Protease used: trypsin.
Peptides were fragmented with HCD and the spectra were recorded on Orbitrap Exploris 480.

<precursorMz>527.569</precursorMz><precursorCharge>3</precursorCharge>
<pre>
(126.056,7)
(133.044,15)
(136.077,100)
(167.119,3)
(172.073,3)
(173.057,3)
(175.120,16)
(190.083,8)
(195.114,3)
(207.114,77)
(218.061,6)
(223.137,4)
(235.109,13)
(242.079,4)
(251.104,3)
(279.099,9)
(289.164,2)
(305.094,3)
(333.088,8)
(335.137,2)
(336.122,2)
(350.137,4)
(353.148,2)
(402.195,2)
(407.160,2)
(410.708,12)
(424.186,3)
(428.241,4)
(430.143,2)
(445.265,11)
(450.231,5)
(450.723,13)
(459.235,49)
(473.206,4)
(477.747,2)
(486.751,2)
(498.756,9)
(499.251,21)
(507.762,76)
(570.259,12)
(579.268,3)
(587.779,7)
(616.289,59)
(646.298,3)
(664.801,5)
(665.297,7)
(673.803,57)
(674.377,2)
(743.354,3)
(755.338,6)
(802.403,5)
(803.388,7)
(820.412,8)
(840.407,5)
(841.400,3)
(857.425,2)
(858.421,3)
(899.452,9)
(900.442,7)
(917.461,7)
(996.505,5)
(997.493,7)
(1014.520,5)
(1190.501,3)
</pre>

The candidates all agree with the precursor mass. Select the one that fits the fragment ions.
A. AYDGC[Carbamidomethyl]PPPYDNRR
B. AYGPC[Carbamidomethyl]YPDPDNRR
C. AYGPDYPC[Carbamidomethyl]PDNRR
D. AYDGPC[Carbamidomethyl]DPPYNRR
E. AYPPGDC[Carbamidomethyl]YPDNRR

Best fit: A
Matched b and y fragment ions: 16 for A, 6 for B, 6 for C, 12 for D and 8 for E.

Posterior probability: 99%
Peak assignments:
133.04,C(cam) immonium
136.08,Y immonium
167.12,int(PP-CO)
173.06,int(DG)
175.12,y1
195.11,int(PP)
207.11,a2
218.06,int(GC[Carbamidomethyl])
223.14,y3++
235.11,b2
251.10,int(YD-CO)
279.10,int(YD)
333.09,int(DGC[Carbamidomethyl])
336.12,int(YDG)
350.14,b3
402.20,y6-NH3++
407.16,b4
410.71,y6++
428.24,y3-NH3
430.14,int(DGC[Carbamidomethyl]P)
445.27,y3
450.23,y7-H2O++
450.72,y7-NH3++
459.24,y7++
473.21,int(PPYD)
498.76,y8-H2O++
499.25,y8-NH3++
507.76,y8++
570.26,int(PPPYD)
579.27,y9-NH3++
587.78,y9++
616.29,y10++
646.30,int(PYDNR)
664.80,y11-H2O++
665.30,y11-NH3++
673.80,y11++
743.35,int(PPYDNR)
755.34,y12++
802.40,y6-H2O
803.39,y6-NH3
820.41,y6
899.45,y7-H2O
900.44,y7-NH3
917.46,y7
996.51,y8-H2O
997.49,y8-NH3
1014.52,y8